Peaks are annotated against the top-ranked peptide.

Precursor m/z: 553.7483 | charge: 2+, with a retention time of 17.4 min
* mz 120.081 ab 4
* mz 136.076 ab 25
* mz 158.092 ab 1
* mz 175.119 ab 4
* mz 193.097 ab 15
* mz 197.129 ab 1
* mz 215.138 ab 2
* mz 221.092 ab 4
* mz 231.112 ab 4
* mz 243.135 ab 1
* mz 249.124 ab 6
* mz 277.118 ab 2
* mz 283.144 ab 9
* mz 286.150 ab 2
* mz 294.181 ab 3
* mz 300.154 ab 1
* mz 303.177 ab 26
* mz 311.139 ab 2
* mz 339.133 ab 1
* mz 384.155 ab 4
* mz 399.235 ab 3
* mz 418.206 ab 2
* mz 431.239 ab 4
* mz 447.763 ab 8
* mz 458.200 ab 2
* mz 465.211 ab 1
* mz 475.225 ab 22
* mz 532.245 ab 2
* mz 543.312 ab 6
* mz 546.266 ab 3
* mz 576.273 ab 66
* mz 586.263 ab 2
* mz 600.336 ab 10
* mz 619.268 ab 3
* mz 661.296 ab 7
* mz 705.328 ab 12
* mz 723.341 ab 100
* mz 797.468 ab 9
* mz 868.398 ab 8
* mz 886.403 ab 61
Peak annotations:
- 175.119: y(1)
- 303.177: y(3)
- 418.206: y(4)
- 475.225: y(5)
- 576.273: y(6)
- 723.341: y(7)
- 886.403: y(8)
- 221.092: b(2)
- 384.155: b(3)
- 158.092: y(1)-NH3
- 286.150: y(3)-NH3
- 458.200: y(5)-NH3
- 705.328: y(7)-H2O
- 868.398: y(8)-H2O
- 193.097: a(2)
- 231.112: int. FT-H2O
- 249.124: int. FT
- 283.144: int. YF-CO
- 311.139: int. YF
- 120.081: Imm-F
- 136.076: Imm-Y
Peptide call: GYYFTGDGAR 99%
Elemental formula: C50H67N13O16
Theoretical neutral mass: 1105.4829 Da
Precursor mass error: -0.7 ppm
Intensity explained: 84%
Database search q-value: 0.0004
Precursor neutral mass: 1105.482 Da
Stretches of unproven order: G1-Y2, G8-A9

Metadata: Material from Polytomella sp. SAG 198.80 was analysed. Sample conditions: strain: SAG 198.80; material: cells; medium: HAP medium with acetate (1 gC/L); time: exponential growth phase. Peptides were produced with trypsin as the protease. The spectra were recorded on Q Exactive HF.